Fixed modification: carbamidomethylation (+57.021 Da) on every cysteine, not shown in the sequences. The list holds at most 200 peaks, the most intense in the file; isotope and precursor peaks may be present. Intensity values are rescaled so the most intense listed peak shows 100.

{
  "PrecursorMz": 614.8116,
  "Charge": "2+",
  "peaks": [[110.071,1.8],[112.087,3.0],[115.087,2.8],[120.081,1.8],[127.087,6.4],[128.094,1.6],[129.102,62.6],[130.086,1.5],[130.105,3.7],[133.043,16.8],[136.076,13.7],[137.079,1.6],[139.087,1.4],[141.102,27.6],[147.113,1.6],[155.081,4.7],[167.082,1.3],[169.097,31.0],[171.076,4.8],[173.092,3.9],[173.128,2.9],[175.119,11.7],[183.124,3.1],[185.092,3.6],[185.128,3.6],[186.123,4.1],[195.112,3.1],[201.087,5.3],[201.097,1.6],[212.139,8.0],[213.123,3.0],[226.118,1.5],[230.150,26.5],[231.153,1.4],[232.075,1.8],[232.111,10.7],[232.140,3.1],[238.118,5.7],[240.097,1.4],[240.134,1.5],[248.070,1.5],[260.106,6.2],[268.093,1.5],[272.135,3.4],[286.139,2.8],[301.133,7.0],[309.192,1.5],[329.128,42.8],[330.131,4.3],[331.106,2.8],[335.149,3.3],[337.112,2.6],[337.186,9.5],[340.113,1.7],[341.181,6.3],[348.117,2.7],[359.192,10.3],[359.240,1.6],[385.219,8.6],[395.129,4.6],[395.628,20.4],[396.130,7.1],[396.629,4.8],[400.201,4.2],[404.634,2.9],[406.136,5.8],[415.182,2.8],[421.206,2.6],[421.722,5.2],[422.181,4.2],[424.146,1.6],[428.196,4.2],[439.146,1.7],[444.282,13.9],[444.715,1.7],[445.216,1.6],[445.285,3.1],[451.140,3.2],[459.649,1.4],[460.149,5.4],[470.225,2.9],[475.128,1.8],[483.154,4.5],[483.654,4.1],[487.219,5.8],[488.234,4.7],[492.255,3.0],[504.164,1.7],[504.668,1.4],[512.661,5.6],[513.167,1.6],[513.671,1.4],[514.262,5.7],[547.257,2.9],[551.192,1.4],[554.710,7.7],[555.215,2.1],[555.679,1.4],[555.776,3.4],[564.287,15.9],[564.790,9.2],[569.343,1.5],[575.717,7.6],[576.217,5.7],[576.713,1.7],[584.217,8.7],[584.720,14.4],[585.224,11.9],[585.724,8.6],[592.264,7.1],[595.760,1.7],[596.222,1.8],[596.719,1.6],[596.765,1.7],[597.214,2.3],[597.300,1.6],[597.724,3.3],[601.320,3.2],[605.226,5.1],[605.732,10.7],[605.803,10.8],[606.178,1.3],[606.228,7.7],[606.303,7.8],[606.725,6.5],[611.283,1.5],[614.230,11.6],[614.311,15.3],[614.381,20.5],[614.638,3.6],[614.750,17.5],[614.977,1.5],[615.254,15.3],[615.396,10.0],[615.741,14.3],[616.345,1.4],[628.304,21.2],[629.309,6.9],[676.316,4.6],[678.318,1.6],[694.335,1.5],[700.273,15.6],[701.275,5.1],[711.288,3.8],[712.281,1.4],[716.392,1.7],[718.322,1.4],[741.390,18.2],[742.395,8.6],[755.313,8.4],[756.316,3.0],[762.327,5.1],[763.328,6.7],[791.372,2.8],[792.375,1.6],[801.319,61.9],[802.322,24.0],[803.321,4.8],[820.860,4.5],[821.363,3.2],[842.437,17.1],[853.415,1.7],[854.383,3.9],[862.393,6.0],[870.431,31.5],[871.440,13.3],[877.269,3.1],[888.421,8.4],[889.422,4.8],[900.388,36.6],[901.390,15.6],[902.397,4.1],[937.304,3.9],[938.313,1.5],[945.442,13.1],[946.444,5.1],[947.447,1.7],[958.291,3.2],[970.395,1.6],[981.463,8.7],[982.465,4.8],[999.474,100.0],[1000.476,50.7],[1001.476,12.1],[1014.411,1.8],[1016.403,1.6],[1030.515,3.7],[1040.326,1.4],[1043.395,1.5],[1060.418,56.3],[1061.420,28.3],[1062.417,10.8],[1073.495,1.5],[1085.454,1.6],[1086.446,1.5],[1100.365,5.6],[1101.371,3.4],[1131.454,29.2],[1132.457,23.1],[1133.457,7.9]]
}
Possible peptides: {"TKEEINELN(-17.03)R": "70%"}
Neutral mass: 1227.609 Da
Peak labels: 112.087 = immonium R-NH3 | 175.119 = y1 | 212.139 = b2-H2O | 213.123 = b2-NH3 | 230.150 = b2 | 231.153 = b2 M+1 | 272.135 = y2 | 341.181 = b3-H2O | 359.192 = b3 | 385.219 = y3 | 470.225 = b4-H2O | 488.234 = b4 | 514.262 = y4 | 555.776 = y9-NH3^2+ | 564.287 = y9^2+ | 564.790 = y9^2+ M+1 | 601.320 = b5 | 605.803 = prec-H2O^2+ | 606.303 = prec-H2O^2+ M+1 | 611.283 = y5-NH3 | 628.304 = y5 | 629.309 = y5 M+1 | 741.390 = y6 | 742.395 = y6 M+1 | 870.431 = y7 | 871.440 = y7 M+1 | 981.463 = y8-H2O | 982.465 = y8-H2O M+1 | 999.474 = y8 | 1000.476 = y8 M+1 | 1001.476 = y8 M+2

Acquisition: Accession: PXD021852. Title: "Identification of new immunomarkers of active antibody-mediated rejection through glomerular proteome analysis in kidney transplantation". Taxonomy: Homo sapiens. Recorded for this sample: material: laser-microdissected glomeruli from FFPE kidney allograft biopsy. enzyme=trypsin. Spectrometer: Orbitrap Fusion Lumos.